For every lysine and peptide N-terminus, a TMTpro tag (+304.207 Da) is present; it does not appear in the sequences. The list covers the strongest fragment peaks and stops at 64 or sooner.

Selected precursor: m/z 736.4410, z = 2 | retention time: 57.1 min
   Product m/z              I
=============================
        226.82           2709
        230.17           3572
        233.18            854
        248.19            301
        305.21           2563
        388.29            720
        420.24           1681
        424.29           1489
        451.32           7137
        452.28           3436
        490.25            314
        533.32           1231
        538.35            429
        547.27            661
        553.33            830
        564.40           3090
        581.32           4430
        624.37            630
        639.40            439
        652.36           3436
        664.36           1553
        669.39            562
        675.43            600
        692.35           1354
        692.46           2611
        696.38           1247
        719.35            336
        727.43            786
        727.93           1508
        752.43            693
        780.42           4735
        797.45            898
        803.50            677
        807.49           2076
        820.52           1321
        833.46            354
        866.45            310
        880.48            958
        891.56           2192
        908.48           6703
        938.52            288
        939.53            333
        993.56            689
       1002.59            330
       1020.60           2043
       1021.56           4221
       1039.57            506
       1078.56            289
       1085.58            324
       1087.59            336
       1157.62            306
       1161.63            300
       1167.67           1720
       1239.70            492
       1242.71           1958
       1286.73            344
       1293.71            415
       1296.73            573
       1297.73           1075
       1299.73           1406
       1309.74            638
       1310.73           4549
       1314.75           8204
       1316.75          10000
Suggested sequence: FEAQQIK, near certain
Formula: C55[13C]14H112N12[15N]4O18
Calculated mass: 1470.8692 Da
Protein match: Uncharacterized protein (Bd3345, Q6MI31)
Protein positions: 285-291
Precursor neutral mass: 1470.867 Da
Order not shown by the fragments: none
Matched peaks:
451.32  y1
564.40  y2
692.46  y3
820.52  y4
891.56  y5
1020.60  y6
452.28  b1
581.32  b2
652.36  b3
780.42  b4
908.48  b5
1021.56  b6
675.43  y3-NH3
803.50  y4-NH3
1002.59  y6-H2O
424.29  a1
553.33  a2
624.37  a3
752.43  a4
880.48  a5
993.56  a6
727.43  precursor-H2O++
727.93  precursor-NH3++
305.21  cleaved tag

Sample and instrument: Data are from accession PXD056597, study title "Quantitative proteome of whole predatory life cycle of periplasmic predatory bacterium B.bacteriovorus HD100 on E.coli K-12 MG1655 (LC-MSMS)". Source organism: Bdellovibrio bacteriovorus HD100. Recorded for this sample: strain: HD100 and K-12 MG1655; material: cell pellet; genotype: wild type; medium: Ca/HEPES buffer. Digestion enzyme: trypsin. Mass spectrometer: Orbitrap Fusion Lumos.